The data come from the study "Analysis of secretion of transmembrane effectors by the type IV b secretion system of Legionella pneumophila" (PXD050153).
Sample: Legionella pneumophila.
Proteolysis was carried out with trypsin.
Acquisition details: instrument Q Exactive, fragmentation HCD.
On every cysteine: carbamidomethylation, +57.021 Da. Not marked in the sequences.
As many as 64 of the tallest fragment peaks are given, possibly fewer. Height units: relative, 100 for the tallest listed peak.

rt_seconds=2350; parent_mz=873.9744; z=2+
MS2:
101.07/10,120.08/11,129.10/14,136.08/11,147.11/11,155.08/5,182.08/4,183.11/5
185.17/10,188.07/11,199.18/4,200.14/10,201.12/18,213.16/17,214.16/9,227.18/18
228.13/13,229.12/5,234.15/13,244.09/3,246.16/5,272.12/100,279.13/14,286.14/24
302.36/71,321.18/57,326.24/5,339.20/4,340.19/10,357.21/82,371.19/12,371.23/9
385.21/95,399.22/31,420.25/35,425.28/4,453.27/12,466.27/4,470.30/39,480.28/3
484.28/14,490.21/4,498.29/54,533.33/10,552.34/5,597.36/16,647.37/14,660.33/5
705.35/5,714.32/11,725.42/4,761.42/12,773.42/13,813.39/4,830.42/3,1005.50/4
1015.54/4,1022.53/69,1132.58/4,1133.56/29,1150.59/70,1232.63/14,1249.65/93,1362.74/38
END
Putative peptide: VGDIIVQFNNNIVSSK - almost certain, 99%
Elemental formula: C77H127N21O25; Backbone bonds with an ion: 12 of 15
Annotated peaks:
imm. Q 101.07
imm. F 120.08
a2 129.10
y1 147.11
int(IV-CO) 185.17
int(II-CO) 199.18
int(VQ-CO) 200.14
int(DI-CO) 201.12
int(IV) 213.16
int(II) 227.18
int(VQ) 228.13
int(DI) 229.12
y2 234.15
b3 272.12
int(GDI) 286.14
y3 321.18
int(IIV) 326.24
a4 357.21
b4 385.21
int(GDII) 399.22
y4 420.25
a5 470.30
b5-H2O 480.28
int(FNNN) 490.21
b5 498.29
y5 533.33
b6 597.36
y6 647.37
b7 725.42
y7 761.42
y9-NH3 1005.50
y9 1022.53
y10-H2O 1132.58
y10-NH3 1133.56
y10 1150.59
y11-NH3 1232.63
y11 1249.65
y12 1362.74